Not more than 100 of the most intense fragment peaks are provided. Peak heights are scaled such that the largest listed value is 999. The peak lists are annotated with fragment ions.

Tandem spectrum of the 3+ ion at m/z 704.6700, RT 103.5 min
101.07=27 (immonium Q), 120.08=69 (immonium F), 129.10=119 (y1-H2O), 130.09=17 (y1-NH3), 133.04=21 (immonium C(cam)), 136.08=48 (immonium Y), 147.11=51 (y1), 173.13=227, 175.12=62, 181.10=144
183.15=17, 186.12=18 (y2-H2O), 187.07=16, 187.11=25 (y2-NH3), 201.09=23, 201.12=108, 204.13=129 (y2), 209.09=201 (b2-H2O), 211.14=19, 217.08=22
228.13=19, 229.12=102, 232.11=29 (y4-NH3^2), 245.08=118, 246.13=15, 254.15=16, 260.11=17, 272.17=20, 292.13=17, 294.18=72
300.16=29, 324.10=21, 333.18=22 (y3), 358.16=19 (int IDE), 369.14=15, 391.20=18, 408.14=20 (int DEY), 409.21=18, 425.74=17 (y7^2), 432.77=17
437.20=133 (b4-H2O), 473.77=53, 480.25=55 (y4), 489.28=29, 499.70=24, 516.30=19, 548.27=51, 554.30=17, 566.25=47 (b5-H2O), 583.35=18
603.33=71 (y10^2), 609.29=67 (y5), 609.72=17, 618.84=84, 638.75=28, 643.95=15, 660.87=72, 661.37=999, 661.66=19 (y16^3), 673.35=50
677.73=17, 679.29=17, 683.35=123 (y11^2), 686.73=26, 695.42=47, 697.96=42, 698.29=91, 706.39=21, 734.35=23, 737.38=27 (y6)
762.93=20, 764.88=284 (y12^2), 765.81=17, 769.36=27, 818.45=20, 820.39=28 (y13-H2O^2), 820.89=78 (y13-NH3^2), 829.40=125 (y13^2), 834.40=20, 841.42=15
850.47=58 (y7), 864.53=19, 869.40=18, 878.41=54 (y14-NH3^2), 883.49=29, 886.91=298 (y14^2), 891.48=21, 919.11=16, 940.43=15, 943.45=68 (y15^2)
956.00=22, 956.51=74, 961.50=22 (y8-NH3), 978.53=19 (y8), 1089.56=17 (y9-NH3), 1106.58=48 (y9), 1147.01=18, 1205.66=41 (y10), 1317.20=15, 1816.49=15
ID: EPIDEYC[Carbamidomethyl]VQQLKEFEGK
Est. probability: 0.99
PTMs: carbamidomethylation on C7
Formula: C93H142N22O32S
Calculated mass: 2110.9881 Da
Matched intensity: 43%
Backbone bonds with an ion: 16 of 16
Precursor neutral mass: 2110.988 Da
Order taken from the database: none

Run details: Species sampled: Homo sapiens. Conditions of this sample: strain: K562; material: cytoplasmic fraction; extract: total protein; method: nanoLC-MS/MS Q Exactive Plus, data-dependent. MS2 fragmentation method: HCD.